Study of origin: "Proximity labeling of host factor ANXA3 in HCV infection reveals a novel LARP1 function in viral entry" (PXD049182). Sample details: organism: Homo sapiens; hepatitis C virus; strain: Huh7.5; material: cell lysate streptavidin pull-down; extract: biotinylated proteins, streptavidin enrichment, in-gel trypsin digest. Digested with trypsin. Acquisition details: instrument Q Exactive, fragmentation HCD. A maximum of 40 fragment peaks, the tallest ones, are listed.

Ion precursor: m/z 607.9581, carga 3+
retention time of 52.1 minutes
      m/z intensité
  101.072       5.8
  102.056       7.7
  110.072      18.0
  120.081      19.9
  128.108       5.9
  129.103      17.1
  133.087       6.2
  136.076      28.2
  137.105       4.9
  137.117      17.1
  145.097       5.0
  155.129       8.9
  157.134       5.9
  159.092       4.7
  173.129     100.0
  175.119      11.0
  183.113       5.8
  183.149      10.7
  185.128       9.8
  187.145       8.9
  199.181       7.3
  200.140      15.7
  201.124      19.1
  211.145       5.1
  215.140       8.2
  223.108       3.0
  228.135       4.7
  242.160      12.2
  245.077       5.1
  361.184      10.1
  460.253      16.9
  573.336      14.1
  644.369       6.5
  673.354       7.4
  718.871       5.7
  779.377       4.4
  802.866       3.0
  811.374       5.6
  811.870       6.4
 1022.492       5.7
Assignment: SIEDFAHSSFQM[+15.9949]ALSK[+8.0142]
How sure: 0.60
Other candidates: nothing close
Measured neutral mass: 1820.852 Da
Assigned peaks: 101.072 imm. Q, 102.056 imm. E, 110.072 imm. H, 120.081 imm. F, 137.117 y(1)-H2O, 155.129 y(1), 157.134 internal-AL-CO, 173.129 a(2), 183.113 b(2)-H2O, 185.128 internal-AL, 201.124 b(2), 242.160 y(2), 245.077 internal-ED, 779.377 y(14)-CH4SO^2, 802.866 y(14)-NH3^2, 811.374 y(14)^2, 811.870 y(14)^2 isotope, 1022.492 y(9)